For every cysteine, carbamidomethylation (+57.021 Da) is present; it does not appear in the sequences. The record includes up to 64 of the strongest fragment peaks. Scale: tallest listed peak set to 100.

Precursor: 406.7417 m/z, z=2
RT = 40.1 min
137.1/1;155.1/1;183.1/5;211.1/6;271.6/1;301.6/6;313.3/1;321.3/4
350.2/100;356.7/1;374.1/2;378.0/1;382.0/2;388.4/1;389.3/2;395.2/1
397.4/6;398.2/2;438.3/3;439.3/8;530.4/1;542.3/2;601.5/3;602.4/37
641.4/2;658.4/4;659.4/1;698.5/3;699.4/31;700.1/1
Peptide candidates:
#1 LPYGVQK[Label:13C(6)15N(2)], near certain, 99%
Mods: a heavy SILAC label on K7
Elemental formula: C32[13C]6H61N7[15N]2O10
Theoretical neutral mass: 811.4683 Da
Cleavages seen: 4 of 6
From protein: NH(3)-dependent NAD(+) synthetase (nadE, A6QIE0)
Peak annotations: [(183.1, "a2"), (211.1, "b2"), (350.2, "y6++"), (374.1, "b3"), (439.3, "y4"), (602.4, "y5"), (641.4, "b6-NH3"), (658.4, "b6"), (659.4, "b6 isotope"), (699.4, "y6")]

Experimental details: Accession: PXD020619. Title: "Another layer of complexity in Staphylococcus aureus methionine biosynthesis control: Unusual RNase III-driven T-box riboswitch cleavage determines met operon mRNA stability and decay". The sample originates from Staphylococcus aureus subsp. aureus str. Newman. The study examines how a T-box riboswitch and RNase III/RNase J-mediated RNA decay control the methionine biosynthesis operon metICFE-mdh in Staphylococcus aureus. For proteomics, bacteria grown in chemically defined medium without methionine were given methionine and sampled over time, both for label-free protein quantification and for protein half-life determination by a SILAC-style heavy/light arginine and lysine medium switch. The digestion used trypsin. The technique used to fragment the peptides was CID. Fragments were measured at unit resolution, so match them within 0.5 m/z.